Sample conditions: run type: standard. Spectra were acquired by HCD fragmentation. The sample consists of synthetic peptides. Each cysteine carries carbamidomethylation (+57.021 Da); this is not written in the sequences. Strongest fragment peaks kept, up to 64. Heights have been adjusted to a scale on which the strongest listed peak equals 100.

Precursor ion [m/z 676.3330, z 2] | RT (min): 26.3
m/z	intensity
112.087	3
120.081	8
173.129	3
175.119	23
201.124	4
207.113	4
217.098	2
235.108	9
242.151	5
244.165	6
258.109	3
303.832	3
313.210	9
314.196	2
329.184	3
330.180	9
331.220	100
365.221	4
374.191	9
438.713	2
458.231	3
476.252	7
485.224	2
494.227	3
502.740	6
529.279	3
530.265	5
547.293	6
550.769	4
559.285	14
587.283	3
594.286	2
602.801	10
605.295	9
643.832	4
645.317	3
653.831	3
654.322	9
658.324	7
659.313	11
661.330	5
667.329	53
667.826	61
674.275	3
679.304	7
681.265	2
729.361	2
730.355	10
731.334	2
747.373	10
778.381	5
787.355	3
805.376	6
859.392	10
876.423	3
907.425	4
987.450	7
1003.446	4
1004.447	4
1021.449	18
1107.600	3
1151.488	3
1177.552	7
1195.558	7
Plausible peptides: {"FSLQEAETDRR": 0.99}
Mods: none; Precursor mass error: -1.0 ppm; Matched intensity: 84%
Peak annotations:
112.087  immonium R-NH3
120.081  immonium F
173.129  internal SL-CO
175.119  y1
201.124  internal SL
207.113  a2
217.098  b2-H2O
235.108  b2
242.151  internal LQ
258.109  internal QE
313.210  y2-H2O
314.196  y2-NH3
329.184  internal SLQ
330.180  b3-H2O
331.220  y2
374.191  y6++
438.713  y7++
476.252  b4
494.227  y8-NH3++
502.740  y8++
529.279  y4-H2O
530.265  y4-NH3
547.293  y4
550.769  y9-NH3++
559.285  y9++
587.283  b5-H2O
594.286  y10-NH3++
602.801  y10++
605.295  b5
658.324  b6-H2O
667.329  precursor-H2O++
667.826  precursor-NH3++
729.361  y6-H2O
730.355  y6-NH3
747.373  y6
787.355  b7-H2O
805.376  b7
859.392  y7-NH3
876.423  y7
987.450  y8-NH3
1003.446  b9-H2O
1004.447  b9-H2O isotope
1021.449  b9
1177.552  b10